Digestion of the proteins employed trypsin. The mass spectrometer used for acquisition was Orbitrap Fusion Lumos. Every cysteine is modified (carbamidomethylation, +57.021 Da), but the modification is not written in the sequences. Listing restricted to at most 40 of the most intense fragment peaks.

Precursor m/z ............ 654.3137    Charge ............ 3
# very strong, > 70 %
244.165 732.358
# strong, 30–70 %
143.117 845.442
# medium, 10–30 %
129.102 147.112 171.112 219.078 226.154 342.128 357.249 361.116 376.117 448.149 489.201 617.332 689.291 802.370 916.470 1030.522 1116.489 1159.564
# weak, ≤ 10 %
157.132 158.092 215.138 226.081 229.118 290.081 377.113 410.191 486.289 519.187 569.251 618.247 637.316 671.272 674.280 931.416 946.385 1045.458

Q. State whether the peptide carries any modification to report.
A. No reportable modification.

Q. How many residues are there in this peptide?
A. Residue count: 18.

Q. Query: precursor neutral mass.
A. M = (m/z − 1.00728) × 3 = 1959.919 Da.

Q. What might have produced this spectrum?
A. {"GIASCEAIENAIDMEIPK": "very strong"}

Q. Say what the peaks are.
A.
- 129.10: y1-H2O
- 143.12: a2
- 147.11: y1
- 171.11: b2
- 226.15: y2-H2O
- 229.12: internal-ID
- 244.17: y2
- 290.08: internal-CE
- 357.25: y3
- 361.12: internal-CEA
- 376.12: internal-DME
- 377.11: internal-SCE
- 448.15: internal-ASCE
- 486.29: y4
- 489.20: internal-IDME
- 617.33: y5
- 618.25: b6
- 671.27: b7-H2O
- 689.29: b7
- 732.36: y6
- 802.37: b8
- 845.44: y7
- 916.47: y8
- 931.42: b9
- 1030.52: y9
- 1045.46: b10
- 1116.49: b11
- 1159.56: y10

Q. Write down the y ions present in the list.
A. y1, y2, y3, y4, y5, y6, y7, y8, y9 and y10.

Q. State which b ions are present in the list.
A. b2, b6, b7, b8, b9, b10 and b11.